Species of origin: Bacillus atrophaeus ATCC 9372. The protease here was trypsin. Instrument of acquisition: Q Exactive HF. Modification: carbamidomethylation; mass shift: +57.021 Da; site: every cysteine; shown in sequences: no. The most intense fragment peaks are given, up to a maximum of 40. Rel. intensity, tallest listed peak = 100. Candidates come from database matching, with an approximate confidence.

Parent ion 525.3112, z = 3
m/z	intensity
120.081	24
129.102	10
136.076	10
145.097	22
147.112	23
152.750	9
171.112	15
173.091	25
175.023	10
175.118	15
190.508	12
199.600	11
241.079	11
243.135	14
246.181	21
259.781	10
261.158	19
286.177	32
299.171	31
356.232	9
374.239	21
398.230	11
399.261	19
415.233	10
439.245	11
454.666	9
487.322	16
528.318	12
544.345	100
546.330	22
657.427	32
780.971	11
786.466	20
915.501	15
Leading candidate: TALLFLEELGLQVK
Chance of being right: 99%
Modified residues: none | Chemical formula: C74H124N16O21 | Theoretical neutral mass: 1572.9127 Da | Explained intensity: 77% | Bonds covered: 12 of 13 | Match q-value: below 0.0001 | Source protein: L,D-carboxypeptidase (BATR1942_04170, A0ABM5LV58) | Protein positions: 30-43 | Organism: Bacillus atrophaeus
Peak annotations:
147.112  y1
246.181  y2
374.239  y3
487.322  y4
544.345  y5
657.427  y6
786.466  y7
915.501  y8
173.091  b2
286.177  b3
399.261  b4
546.330  b5
129.102  y1-H2O
528.318  b5-H2O
145.097  a2
171.112  internal-LG
243.135  internal-LE
261.158  internal-LF
299.171  internal-GLQ
120.081  immonium F